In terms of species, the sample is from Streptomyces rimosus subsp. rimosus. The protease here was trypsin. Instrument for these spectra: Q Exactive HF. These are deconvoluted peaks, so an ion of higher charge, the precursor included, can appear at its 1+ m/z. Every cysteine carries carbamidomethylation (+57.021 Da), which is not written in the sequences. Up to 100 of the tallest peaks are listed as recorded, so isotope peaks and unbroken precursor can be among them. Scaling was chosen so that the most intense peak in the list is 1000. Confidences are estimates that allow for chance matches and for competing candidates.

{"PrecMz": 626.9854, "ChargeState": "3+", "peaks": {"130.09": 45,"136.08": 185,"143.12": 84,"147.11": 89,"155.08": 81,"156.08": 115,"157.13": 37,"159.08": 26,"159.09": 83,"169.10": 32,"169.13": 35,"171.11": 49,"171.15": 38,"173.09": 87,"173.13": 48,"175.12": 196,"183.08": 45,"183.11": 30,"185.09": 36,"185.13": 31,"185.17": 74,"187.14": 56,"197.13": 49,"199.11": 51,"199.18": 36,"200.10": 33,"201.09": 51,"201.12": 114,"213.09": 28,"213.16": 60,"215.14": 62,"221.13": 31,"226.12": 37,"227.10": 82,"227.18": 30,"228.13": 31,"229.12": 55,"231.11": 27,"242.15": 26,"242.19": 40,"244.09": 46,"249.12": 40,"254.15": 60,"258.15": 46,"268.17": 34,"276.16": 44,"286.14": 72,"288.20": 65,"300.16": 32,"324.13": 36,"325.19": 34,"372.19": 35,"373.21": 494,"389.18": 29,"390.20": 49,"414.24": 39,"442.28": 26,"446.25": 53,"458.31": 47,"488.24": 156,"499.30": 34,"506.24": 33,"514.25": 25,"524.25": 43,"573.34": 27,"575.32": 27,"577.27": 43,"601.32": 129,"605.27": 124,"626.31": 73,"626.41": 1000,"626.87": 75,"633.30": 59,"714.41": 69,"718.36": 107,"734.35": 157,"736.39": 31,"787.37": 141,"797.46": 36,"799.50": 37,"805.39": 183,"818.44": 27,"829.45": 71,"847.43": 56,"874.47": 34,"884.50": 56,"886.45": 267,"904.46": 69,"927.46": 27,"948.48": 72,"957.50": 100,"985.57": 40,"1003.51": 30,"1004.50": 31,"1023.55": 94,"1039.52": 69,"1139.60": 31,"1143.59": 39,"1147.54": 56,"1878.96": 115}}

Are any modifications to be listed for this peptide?
No, none to report.

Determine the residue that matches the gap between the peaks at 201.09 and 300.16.
The peaks are 99.07 apart, matching valine (V) with residue mass 99.07.

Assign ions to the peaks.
[(147.11, "y1 +K"), (276.16, "y2 +E"), (373.21, "y3 +P"), (488.24, "y4 +D"), (601.32, "y5 +I"), (714.41, "y6 +L"), (829.45, "y7 +D"), (886.45, "y8 +G"), (957.50, "y9 +A"), (1143.59, "y11 +SV"), (201.09, "b2 +EA"), (300.16, "b3 +V"), (130.09, "y1-NH3"), (258.15, "y2-H2O"), (1039.52, "y10-NH3"), (183.08, "b2-H2O"), (605.27, "b6-H2O"), (718.36, "b7-H2O"), (805.39, "b8-H2O"), (904.46, "b9-H2O"), (1147.54, "b12-H2O"), (173.09, "a2"), (1878.96, "precursor"), (228.13, "VAG internal"), (244.09, "AGD internal"), (286.14, "AVD internal"), (324.13, "DAH internal")]

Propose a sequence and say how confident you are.
  EAVDAHLSVAGDLIDPEK: very high

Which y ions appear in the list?
y1, y2, y3, y4, y5, y6, y7, y8, y9 and y11.